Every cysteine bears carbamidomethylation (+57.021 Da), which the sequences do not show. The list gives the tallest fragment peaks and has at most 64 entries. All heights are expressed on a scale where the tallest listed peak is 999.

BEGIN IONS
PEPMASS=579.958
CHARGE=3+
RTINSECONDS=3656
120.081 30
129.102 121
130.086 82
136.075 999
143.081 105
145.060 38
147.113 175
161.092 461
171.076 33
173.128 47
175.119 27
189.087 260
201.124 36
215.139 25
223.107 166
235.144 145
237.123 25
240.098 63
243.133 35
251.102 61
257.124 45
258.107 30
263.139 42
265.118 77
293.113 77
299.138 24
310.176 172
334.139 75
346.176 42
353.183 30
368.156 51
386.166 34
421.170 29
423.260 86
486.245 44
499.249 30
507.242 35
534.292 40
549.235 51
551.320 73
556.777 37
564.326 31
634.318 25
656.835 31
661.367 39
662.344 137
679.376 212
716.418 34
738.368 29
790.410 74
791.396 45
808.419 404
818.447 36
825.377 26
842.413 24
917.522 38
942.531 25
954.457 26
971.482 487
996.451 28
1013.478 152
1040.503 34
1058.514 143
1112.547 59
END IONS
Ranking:
1. VYYSLVGNYDKFNR 0.99
Molecular formula: C81H116N20O23; Explained intensity: 27%; Source protein: Nucleoside-diphosphate-sugar pyrophosphorylase family protein (Ferpe_1864, H9UEH1); Organism: Fervidobacterium pennivorans
Matched peaks: y1 175.119, y4 564.326, y6 842.413, y8 1013.478, y8++ 507.242, y9 1112.547, y9++ 556.777, y11++ 656.835, y12++ 738.368, b2 263.139, y8-NH3 996.451, a2 235.144, imm(F) 120.081, imm(Y) 136.075

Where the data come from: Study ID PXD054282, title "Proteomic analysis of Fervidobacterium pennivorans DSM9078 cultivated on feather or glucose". Taxon: Fervidobacterium pennivorans DSM 9078. The sample: strain: DSM 9078; genome: CP003260. Proteins were proteolysed with trypsin. Instrument of acquisition: Orbitrap Exploris 480.